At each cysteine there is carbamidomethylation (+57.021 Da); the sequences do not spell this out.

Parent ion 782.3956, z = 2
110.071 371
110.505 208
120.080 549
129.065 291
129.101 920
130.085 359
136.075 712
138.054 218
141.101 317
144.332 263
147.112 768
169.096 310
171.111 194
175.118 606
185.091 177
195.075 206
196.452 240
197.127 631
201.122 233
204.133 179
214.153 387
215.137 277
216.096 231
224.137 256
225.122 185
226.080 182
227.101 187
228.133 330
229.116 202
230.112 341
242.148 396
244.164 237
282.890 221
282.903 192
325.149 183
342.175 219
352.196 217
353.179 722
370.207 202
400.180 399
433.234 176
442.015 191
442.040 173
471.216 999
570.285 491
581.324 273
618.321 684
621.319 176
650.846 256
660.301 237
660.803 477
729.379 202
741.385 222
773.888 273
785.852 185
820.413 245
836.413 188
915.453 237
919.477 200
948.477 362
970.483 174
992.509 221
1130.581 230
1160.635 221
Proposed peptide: QLQM[+15.9949]VQAQLTEMK - 0.99
Elemental formula: C65H114N18O22S2
Matched intensity: 28%
Source protein: Myosin-9 (MYH9, A0A671YF00)
Organism: Sparus aurata
Precursor neutral mass: 1562.777 Da
Residues the ladder does not order: Q1-L2, M4-V5, A7-Q8, L9-M12
Ions assigned: 129.101 -> y1-H2O; 130.085 -> y1-NH3; 147.112 -> y1; 214.153 -> a2; 224.137 -> b2-H2O; 225.122 -> b2-NH3; 242.148 -> b2; 352.196 -> b3-H2O; 353.179 -> b3-NH3; 370.207 -> b3; 621.319 -> y5; 773.888 -> prec-NH3++; 820.413 -> y7; 948.477 -> y8; 1130.581 -> y10-CH4SO

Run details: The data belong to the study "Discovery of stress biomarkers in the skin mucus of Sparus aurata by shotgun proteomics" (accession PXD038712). The specimen is from Sparus aurata. Recorded for this sample: material: skin mucus; treatment: hypoxia. Digestion enzyme: trypsin. Mass spectrometer used: Q Exactive.